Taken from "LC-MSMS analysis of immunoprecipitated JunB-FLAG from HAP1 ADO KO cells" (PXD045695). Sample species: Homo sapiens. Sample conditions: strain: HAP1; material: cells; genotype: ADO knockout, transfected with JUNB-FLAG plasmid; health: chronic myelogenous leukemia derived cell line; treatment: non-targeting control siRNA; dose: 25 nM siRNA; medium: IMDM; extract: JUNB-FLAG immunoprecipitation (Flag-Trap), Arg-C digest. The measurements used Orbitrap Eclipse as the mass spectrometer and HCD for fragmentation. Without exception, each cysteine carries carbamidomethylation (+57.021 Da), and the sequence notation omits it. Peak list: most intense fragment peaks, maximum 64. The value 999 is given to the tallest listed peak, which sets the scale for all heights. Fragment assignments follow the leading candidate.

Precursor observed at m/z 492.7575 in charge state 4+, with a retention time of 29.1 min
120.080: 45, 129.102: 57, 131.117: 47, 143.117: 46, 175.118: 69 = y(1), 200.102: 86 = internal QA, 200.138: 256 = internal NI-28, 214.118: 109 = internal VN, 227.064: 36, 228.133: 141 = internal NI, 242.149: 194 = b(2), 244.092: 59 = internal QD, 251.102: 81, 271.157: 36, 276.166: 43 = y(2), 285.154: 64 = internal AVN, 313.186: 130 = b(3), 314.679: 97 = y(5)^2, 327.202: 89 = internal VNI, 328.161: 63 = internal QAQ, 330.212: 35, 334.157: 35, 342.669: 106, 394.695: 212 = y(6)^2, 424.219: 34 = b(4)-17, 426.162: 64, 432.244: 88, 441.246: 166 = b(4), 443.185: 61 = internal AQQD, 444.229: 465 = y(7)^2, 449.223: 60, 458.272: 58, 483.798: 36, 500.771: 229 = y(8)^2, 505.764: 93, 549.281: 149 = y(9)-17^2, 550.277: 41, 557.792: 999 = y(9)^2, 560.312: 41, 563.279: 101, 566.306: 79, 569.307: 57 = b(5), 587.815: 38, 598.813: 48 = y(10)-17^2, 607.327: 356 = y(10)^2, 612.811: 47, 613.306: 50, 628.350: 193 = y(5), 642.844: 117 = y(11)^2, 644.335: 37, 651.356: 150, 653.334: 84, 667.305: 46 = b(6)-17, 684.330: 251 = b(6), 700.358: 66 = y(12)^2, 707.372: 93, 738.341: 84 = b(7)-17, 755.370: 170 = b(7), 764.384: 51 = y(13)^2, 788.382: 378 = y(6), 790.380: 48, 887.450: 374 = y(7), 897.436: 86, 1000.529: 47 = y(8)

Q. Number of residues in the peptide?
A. 17 residues in total.

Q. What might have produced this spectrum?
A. {"LQAQQDAVNIVCHSKTR": "99%"}

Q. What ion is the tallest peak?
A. m/z 557.792, ion y(9)^2, the last 9 residues (NIVCHSKTR), charge 2+.

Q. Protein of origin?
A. 26S proteasome non-ATPase regulatory subunit 4 (PSMD4, P55036), residues 26 to 42.

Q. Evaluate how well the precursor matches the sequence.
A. Taking 492.7574 as the calculated m/z, the error equals +0.1 ppm.